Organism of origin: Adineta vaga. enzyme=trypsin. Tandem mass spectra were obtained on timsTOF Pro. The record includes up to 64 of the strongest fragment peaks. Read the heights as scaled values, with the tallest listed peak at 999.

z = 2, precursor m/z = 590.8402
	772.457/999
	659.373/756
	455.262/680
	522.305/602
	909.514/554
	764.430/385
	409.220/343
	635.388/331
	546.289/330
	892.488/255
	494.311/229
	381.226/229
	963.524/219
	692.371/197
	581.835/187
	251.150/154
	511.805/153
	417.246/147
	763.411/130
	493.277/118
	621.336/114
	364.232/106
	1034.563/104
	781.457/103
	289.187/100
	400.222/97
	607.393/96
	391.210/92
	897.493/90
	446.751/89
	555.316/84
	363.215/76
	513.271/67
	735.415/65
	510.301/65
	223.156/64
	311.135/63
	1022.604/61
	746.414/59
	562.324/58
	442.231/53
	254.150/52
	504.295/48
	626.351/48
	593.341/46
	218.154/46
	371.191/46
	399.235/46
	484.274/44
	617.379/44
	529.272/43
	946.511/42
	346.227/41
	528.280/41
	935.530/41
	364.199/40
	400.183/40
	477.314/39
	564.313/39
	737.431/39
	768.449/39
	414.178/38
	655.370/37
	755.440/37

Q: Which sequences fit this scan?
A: GTLHLIEQAAK (very strong)

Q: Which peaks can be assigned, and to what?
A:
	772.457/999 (y7)
	659.373/756 (y6)
	455.262/680 (y8^2)
	522.305/602 (b5)
	909.514/554 (y8)
	764.430/385 (b7)
	409.220/343 (b4)
	635.388/331 (b6)
	546.289/330 (y5)
	892.488/255 (b8)
	494.311/229 (a5)
	381.226/229 (a4)
	963.524/219 (b9)
	692.371/197 (n/a)
	581.835/187 (precursor-H2O^2)
	251.150/154 (internal LH)
	511.805/153 (y9^2)
	417.246/147 (y4)
	763.411/130 (n/a)
	493.277/118 (internal HLIE)
	621.336/114 (n/a)
	364.232/106 (internal LHL)
	1034.563/104 (b10)
	781.457/103 (n/a)
	289.187/100 (y3)
	400.222/97 (y4-NH3)
	607.393/96 (a6)
	391.210/92 (b4-H2O)
	897.493/90 (n/a)
	446.751/89 (b8^2)
	555.316/84 (n/a)
	363.215/76 (n/a)
	513.271/67 (n/a)
	735.415/65 (n/a)
	510.301/65 (n/a)
	223.156/64 (internal LH-CO)
	311.135/63 (n/a)
	1022.604/61 (y9)
	746.414/59 (b7-H2O)
	562.324/58 (y10^2)
	442.231/53 (internal IEQA)
	254.150/52 (b3-H2O)
	504.295/48 (b5-H2O)
	626.351/48 (n/a)
	593.341/46 (n/a)
	218.154/46 (n/a)
	371.191/46 (internal IEQ)
	399.235/46 (y4-H2O)
	484.274/44 (internal LIEQ)
	617.379/44 (b6-H2O)
	529.272/43 (n/a)
	946.511/42 (n/a)
	346.227/41 (n/a)
	528.280/41 (y5-H2O)
	935.530/41 (a9)
	364.199/40 (n/a)
	400.183/40 (internal EQAA)
	477.314/39 (n/a)
	564.313/39 (n/a)
	737.431/39 (n/a)
	768.449/39 (n/a)
	414.178/38 (n/a)
	655.370/37 (n/a)
	755.440/37 (n/a)